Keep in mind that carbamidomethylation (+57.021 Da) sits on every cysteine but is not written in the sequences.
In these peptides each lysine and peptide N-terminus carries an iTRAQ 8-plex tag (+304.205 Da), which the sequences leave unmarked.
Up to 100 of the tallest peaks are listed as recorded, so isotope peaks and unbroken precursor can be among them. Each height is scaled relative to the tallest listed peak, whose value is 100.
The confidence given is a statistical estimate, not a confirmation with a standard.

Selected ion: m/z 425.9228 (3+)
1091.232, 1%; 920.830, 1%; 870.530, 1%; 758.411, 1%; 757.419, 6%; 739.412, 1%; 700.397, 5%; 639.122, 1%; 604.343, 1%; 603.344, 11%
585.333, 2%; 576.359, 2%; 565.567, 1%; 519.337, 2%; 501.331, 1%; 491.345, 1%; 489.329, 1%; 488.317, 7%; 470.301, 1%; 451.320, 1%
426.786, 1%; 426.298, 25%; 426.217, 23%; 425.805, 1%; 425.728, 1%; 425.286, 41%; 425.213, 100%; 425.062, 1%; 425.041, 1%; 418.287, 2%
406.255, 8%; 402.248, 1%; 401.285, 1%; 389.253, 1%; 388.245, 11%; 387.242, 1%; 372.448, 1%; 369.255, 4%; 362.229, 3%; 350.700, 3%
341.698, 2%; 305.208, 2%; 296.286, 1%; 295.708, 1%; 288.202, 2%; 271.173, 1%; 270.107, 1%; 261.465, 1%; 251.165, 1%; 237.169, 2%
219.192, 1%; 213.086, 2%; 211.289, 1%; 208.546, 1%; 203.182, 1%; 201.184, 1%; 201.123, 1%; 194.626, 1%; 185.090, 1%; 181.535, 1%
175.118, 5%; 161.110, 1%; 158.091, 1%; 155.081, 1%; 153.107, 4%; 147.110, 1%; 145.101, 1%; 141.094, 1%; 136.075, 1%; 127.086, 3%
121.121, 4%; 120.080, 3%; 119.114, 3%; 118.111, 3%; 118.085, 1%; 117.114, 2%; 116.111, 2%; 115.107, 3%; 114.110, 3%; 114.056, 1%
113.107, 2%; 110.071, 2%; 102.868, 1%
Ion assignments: 113.107 tag reporter, 114.110 tag reporter, 115.107 tag reporter, 116.111 tag reporter, 117.114 tag reporter, 118.111 tag reporter, 119.114 tag reporter, 121.121 tag reporter, 127.086 int GP-CO, 155.081 int GP, 158.091 y1-NH3+, 175.118 y1+, 185.090 int PD-CO, 201.123 int SL, 213.086 int PD, 270.107 int GPD, 271.173 y2-NH3+, 288.202 y2+, 341.698 y6-H2O++, 350.700 y6++, 401.285 y3+, 406.255 b1+, 470.301 y4-H2O+, 488.317 y4+, 491.345 a2+, 501.331 b2-H2O+, 519.337 b2+, 576.359 b3+, 585.333 y5-H2O+, 603.344 y5+, 604.343 y5+ iso1, 700.397 y6+, 739.412 y7-H2O+, 757.419 y7+
Candidate: TLGPDSLLR
ID confidence: near certain
Other possibilities: -
Modified residues: only the fixed ones
Chemical formula: C49[13C]7H98N15[15N]O17
Mass error: -2.8 ppm
Backbone bonds with an ion: 8 of 8
Taxon: Phaeodactylum tricornutum
Order not shown by the fragments: none

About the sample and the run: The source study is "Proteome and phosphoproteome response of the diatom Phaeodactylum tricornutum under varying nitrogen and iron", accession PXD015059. Source organism: Phaeodactylum tricornutum. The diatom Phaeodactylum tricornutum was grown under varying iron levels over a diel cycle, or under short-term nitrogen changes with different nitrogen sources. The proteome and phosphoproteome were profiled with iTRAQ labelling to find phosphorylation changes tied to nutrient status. Recorded for this sample: material: cells. The peptides come from proteins digested with trypsin. Spectra were acquired on LTQ Orbitrap Velos.